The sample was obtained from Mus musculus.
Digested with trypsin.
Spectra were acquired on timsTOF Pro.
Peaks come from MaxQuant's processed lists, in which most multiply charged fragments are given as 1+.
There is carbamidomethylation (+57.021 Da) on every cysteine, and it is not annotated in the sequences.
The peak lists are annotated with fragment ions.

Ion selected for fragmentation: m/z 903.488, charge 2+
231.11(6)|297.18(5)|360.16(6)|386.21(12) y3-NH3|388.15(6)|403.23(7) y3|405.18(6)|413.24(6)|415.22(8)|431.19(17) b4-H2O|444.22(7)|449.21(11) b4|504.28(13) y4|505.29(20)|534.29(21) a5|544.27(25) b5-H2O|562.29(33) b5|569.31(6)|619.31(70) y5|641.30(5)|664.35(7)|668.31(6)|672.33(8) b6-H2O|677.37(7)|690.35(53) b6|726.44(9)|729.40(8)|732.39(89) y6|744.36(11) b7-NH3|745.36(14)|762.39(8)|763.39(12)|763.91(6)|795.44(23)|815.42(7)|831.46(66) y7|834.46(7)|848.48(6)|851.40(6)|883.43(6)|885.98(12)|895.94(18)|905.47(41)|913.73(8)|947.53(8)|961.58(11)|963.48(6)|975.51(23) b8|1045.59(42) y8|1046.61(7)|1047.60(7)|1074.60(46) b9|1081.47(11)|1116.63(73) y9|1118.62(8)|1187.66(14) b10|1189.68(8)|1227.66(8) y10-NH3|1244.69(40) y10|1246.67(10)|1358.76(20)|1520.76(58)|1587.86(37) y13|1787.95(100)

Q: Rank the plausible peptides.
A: AFTELQAK(hib)VIDTQQK (probable)

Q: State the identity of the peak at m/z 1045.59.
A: The ion observed at m/z 1045.59 is y8. It represents the last 8 residues (KVIDTQQK), charge 1+.

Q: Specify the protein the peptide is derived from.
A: Prefoldin subunit 1 (Pfdn1, Q9CWM4), residues 12 to 26.